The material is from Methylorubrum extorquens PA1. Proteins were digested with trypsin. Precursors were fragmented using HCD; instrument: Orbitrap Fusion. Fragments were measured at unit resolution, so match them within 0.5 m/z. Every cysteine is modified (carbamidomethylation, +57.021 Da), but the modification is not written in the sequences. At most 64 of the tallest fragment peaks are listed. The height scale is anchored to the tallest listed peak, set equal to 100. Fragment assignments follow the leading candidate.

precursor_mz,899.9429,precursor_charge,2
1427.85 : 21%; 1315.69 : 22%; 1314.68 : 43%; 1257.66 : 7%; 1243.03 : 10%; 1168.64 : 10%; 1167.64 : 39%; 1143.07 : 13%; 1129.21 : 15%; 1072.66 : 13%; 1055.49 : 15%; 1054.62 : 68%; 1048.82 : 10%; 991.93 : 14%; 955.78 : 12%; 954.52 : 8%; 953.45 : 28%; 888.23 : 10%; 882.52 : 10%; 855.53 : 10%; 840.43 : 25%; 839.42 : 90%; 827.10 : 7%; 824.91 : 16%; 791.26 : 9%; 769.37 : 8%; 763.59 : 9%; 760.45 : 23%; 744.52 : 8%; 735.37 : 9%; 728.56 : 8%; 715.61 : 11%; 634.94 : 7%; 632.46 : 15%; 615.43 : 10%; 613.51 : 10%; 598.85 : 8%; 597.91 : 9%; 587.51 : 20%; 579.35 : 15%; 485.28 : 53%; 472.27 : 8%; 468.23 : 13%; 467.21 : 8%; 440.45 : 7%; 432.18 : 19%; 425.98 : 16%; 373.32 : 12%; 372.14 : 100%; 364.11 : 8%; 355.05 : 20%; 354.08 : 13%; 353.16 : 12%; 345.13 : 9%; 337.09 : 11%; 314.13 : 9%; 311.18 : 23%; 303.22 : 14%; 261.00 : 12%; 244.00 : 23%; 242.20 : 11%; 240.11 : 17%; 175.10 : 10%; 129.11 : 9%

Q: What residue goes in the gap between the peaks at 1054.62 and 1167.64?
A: Peak-to-peak difference 113.02; matches leucine or isoleucine (L/I), residue mass 113.08.

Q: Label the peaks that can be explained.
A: 175.10 y1 | 303.22 y2 | 432.18 y3 | 579.35 y4 | 839.42 y6 | 953.45 y7 | 1054.62 y8 | 1167.64 y9 | 1314.68 y10 | 1427.85 y11 | 244.00 b2 | 372.14 b3 | 485.28 b4 | 632.46 b5 | 354.08 b3-H2O | 467.21 b4-H2O | 468.23 b4-NH3 | 615.43 b5-NH3 | 373.32 b3 isotope | 840.43 y6 isotope | 954.52 y7 isotope | 1055.49 y8 isotope | 1168.64 y9 isotope | 1315.69 y10 isotope

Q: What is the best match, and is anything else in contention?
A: NEQIFLTNPYFEQR, probability 99%

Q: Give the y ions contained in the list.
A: y1, y2, y3, y4, y6, y7, y8, y9, y10 and y11.

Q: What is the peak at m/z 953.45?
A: It is y7 at m/z 953.45: the last 7 residues (NPYFEQR), charge 1+.